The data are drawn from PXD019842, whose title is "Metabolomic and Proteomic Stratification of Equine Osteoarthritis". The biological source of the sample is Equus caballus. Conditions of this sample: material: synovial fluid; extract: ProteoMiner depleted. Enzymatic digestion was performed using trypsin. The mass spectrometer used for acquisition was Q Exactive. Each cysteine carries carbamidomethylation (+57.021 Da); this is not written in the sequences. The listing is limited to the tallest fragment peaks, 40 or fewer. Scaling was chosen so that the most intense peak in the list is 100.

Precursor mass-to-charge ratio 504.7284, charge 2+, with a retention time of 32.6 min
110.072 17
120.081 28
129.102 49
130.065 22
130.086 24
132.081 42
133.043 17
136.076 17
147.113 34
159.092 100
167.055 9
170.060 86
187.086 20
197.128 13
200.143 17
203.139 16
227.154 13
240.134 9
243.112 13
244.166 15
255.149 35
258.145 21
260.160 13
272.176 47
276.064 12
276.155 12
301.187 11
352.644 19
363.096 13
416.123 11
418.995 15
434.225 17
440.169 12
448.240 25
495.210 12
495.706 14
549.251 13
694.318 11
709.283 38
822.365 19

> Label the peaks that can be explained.
129.102: y1-H2O, 130.086: y1-NH3, 133.043: C(cam) immonium, 147.113: y1, 159.092: W immonium, 258.145: y2-H2O, 272.176: a2, 276.155: y2, 363.096: internal CDS, 434.225: y4, 549.251: y5, 709.283: y6, 822.365: y7

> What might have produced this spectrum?
- WICDSAEK: 99%